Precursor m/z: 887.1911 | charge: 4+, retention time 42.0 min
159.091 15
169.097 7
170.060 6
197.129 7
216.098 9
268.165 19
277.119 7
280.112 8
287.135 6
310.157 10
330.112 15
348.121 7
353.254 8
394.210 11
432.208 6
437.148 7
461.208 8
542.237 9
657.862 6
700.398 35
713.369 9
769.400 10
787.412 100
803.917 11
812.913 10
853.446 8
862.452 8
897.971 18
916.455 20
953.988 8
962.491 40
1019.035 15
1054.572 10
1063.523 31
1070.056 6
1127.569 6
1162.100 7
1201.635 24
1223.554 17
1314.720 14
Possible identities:
  APVISAEKAYHEQLSVAEITNAC(cam)FEPANQMVK (prob. 90%)
Modified residues: carbamidomethylation on C23
Chemical formula: C155H245N41O50S2
Monoisotopic mass: 3544.7330 Da
Matched intensity: 68%
Backbone bonds with an ion: 13 of 31
Observed mass: 3544.735 Da
Explained peaks: 787.41: y7 | 962.49: b18^2 | 1063.52: y9 | 916.46: y8 | 268.17: b3 | 897.97: b17^2 | 1223.55: y10 | 1019.04: b19^2 | 803.92: b15-H2O^2 | 394.21: y7^2 | 769.40: b14^2 | 812.91: b15^2 | 216.10: TN internal | 713.37: b20^3 | 542.24: PANQM internal | 853.45: b16-H2O^2 | 862.45: b16^2 | 953.99: b18-NH3^2 | 169.10: b2 | 437.15: C(cam)FE internal | 197.13: PV internal | 277.12: FE internal | 1162.10: b22^2 | 287.14: TNA internal

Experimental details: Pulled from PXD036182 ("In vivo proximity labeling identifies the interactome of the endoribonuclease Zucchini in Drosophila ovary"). The material is from Drosophila melanogaster. Sample details: material: ovary; extract: streptavidin-enriched biotinylated peptides. The protein sample was treated with trypsin for digestion. Data were collected with HCD fragmentation on Orbitrap Eclipse.